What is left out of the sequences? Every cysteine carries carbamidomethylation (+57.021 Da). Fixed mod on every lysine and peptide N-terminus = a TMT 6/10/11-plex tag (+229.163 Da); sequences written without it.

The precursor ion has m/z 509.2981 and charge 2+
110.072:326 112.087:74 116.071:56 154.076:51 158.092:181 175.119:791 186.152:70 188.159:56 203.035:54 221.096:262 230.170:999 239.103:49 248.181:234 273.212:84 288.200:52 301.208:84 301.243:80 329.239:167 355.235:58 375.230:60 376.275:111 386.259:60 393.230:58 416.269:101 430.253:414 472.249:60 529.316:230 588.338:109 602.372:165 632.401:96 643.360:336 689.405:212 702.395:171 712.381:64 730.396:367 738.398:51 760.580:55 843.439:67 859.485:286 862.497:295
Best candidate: AEVNSLR
Confidence: 99%
Explained intensity: 57% | Bonds covered: 6 of 6 | Precursor neutral mass: 1016.582 Da | Order not shown by the fragments: none
Matched peaks: 175.119 y1; 288.200 y2; 375.230 y3; 588.338 y5; 301.208 b1; 430.253 b2; 529.316 b3; 643.360 b4; 730.396 b5; 158.092 y1-17; 472.249 y4-17; 712.381 b5-18; 273.212 a1; 702.395 a5; 112.087 imm R-17; 230.170 tag ion

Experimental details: Species: Homo sapiens. Recorded for this sample: material: lysate mix of HEK293, K-562, HepG2 cells and placenta; method: kinobeads pull-down, TMT labelled. The digesting enzyme was trypsin.